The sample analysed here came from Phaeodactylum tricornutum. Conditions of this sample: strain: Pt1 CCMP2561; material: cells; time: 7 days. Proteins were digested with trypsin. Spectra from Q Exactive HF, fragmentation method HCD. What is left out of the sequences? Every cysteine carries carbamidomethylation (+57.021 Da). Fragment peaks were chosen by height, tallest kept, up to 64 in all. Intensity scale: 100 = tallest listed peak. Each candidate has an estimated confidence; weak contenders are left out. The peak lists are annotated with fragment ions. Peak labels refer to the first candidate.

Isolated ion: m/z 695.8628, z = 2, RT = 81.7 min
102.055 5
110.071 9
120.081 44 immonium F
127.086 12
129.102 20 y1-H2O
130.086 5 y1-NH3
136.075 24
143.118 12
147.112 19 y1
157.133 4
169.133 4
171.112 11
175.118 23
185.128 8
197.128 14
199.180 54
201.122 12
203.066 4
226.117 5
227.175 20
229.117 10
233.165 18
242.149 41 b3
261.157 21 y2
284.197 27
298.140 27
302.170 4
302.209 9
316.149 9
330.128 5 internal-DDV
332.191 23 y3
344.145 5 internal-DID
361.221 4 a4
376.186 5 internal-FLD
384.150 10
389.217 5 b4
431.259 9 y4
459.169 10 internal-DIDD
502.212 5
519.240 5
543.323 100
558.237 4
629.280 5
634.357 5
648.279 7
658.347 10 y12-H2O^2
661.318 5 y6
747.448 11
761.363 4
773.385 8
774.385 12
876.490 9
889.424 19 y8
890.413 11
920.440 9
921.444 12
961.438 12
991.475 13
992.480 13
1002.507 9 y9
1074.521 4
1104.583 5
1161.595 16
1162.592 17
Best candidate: GAIFLDIDDVANK (99%)
Molecular formula: C62H99N15O21 | Monoisotopic mass: 1389.7140 Da | Mass error: -2.1 ppm | Cleavages seen: 8 of 12 | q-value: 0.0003 | Protein match: Rhodanese domain-containing protein (PTTT1_LOCUS468, A0A8J9SLP3) | Order not shown by the fragments: G1-I3, D6-I7